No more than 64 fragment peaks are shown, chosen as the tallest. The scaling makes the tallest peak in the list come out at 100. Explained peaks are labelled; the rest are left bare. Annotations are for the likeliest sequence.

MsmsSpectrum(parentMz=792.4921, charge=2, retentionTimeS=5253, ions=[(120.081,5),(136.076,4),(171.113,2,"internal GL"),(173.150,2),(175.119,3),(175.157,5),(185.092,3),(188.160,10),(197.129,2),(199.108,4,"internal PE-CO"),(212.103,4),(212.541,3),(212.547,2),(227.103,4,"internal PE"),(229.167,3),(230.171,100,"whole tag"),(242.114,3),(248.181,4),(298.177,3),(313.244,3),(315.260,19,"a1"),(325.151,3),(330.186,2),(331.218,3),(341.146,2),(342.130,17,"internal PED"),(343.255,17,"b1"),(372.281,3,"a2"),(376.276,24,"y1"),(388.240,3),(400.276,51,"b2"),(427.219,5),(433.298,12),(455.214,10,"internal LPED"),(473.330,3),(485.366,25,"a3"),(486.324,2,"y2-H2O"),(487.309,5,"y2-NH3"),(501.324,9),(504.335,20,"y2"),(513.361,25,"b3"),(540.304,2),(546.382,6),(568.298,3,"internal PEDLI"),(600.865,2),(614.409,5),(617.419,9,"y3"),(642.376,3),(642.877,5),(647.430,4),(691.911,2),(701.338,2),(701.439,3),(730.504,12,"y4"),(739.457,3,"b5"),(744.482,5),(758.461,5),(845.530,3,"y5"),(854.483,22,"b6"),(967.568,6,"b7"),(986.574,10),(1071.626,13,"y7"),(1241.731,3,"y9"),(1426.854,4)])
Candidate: [TMT6plex]-IGLPEDLIQK[TMT6plex] - very strong, 99%
Modified residues: a TMT 6/10/11-plex tag on the N-terminus and a TMT 6/10/11-plex tag on K10
Molecular formula: C67[13C]8H128N14[15N]2O20
Calculated monoisotopic mass: 1582.9700 Da
Matched intensity: 72%
Cleavages seen: 8 of 9
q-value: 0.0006
Protein match: Fatty acid-binding protein, liver (Fabp1, P12710)
Species: Mus musculus
Residues whose order the peaks leave open: P4-E5

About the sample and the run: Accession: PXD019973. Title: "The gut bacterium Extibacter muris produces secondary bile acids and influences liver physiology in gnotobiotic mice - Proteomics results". Species: Mus musculus. Sample details: material: liver. The proteins had been digested by trypsin. What were the spectra measured on? Q Exactive HF.